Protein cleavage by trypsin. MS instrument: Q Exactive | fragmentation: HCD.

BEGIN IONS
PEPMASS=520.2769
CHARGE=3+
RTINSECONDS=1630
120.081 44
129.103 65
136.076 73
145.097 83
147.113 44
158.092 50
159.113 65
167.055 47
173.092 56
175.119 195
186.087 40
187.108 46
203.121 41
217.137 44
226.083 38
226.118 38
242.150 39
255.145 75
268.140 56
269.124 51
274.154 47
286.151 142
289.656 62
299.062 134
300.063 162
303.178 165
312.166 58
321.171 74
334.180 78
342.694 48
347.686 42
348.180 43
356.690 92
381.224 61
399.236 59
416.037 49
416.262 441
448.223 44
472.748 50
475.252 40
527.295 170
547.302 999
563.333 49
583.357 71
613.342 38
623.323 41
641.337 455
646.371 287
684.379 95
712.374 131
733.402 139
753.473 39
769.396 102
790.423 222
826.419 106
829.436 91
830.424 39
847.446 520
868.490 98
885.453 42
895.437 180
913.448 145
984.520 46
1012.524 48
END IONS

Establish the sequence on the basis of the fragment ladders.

In neutral form, the 3+ precursor at m/z 520.2769 has a mass of 1557.809 Da.

y ladder as read from the C-terminus, with water plus a proton (19.018) as the base:
y1 175.119: +156.101 = R
y2 303.178: +128.059 = Q
y3 416.262: +113.084 = L/I
y4 547.302: +131.040 = M
y5 646.371: +99.069 = V
y6 733.402: +87.031 = S
y7 790.423: +57.021 = G
y8 847.446: +57.023 = G
From the final y ion to the whole peptide (MH+): 711.37 = a gap that this step does not resolve

b series (read from the N-terminus; start 1.007, a proton):
b2 286.151: +285.144 = a gap (could be E + R, or V + W, in either order)
b3 399.236: +113.085 = L/I
b4 527.295: +128.059 = Q
b5 641.337: +114.042 = N
b6 712.374: +71.037 = A
b7 769.396: +57.022 = G
b8 826.419: +57.023 = G
b9 913.448: +87.029 = S
b10 1012.524: +99.076 = V

Sequence with mass gaps: [285.144 Da]LQNAGGSVMLQR. L = Leu or Ile.

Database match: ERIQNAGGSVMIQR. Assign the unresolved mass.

285.144: ER, 285.144 by calculation
The peptide's calculated mass is 1557.805 Da.

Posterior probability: 99%
Fragment annotation: 158.092 = y1-NH3, 159.113 = internal-SV-CO, 175.119 = y1, 186.087 = internal-NA, 187.108 = internal-SV, 242.150 = internal-IQ, 255.145 = b4-H2O²⁺, 268.140 = b2-H2O, 269.124 = b2-NH3, 274.154 = y4²⁺, 286.151 = b2, 303.178 = y2, 312.166 = b5-H2O²⁺, 321.171 = b5²⁺, 347.686 = b6-H2O²⁺, 348.180 = b6-NH3²⁺, 356.690 = b6²⁺, 381.224 = b3-H2O, 399.236 = b3, 416.262 = y3, 448.223 = b9-H2O²⁺, 527.295 = b4, 547.302 = y4, 613.342 = a5, 623.323 = b5-H2O, 641.337 = b5, 646.371 = y5, 684.379 = a6, 712.374 = b6, 733.402 = y6, 769.396 = b7, 790.423 = y7, 826.419 = b8, 829.436 = y8-H2O, 830.424 = y8-NH3, 847.446 = y8, 885.453 = a9, 895.437 = b9-H2O, 913.448 = b9, 984.520 = a10, 1012.524 = b10